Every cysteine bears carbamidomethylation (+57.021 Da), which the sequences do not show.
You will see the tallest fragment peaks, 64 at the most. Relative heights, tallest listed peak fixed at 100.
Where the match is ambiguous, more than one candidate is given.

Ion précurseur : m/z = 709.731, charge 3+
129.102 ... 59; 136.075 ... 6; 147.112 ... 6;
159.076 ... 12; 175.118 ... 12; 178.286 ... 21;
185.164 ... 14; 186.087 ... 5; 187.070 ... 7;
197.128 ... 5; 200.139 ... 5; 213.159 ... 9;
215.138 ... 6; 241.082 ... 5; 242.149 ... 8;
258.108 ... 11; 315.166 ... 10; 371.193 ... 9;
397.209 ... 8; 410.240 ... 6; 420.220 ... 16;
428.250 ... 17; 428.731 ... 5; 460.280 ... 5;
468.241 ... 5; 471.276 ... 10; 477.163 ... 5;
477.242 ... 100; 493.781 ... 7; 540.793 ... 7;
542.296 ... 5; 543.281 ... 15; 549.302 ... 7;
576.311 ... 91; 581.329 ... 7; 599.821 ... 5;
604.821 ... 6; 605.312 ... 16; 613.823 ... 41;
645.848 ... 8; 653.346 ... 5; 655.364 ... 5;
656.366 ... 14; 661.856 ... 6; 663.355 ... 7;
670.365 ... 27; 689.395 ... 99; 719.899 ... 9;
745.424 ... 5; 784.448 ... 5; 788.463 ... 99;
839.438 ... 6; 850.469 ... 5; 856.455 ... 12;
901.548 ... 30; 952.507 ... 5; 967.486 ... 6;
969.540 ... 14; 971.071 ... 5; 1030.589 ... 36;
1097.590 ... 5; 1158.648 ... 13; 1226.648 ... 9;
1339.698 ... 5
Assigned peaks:
- 159.076: a2
- 175.118: y1
- 185.164: int IV-CO
- 186.087: int GQ
- 187.070: b2
- 200.139: int AK
- 213.159: int IV
- 242.149: int QI
- 258.108: int QE
- 315.166: b3
- 371.193: int IQE
- 410.240: b4-H2O
- 420.220: y4
- 428.250: b4
- 428.731: b8^2
- 477.242: y5
- 540.793: b10-NH3^2
- 543.281: b5
- 549.302: b10^2
- 576.311: y6
- 604.821: b11-H2O^2
- 605.312: b11-NH3^2
- 613.823: b11^2
- 661.856: b12-NH3^2
- 670.365: b12^2
- 689.395: y7
- 719.899: b13^2
- 784.448: y15-NH3^2
- 788.463: y8
- 850.469: y16^2
- 856.455: b8
- 901.548: y9
- 952.507: b9-NH3
- 969.540: b9
- 1030.589: y10
- 1097.590: b10
- 1158.648: y11
- 1226.648: b11
Potential peptides:
  DAKLDKGQIQEIVLVGGSTR | 0.99
PTMs: none
Chemical formula: C91H159N27O31
Calculated mass: 2126.1695 Da
Bonds covered: 14 of 19
Observed mass: 2126.171 Da

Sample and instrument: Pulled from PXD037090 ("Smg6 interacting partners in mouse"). This sample is of Mus musculus origin. Sample details: material: chromatoid body from testis; genotype: Smg6 germ-cell conditional knockout (Ngn3-Cre); extract: DDX4 immunoprecipitation (chromatoid body isolation). The peptides come from proteins digested with trypsin. These are HCD spectra acquired on LTQ Orbitrap Elite.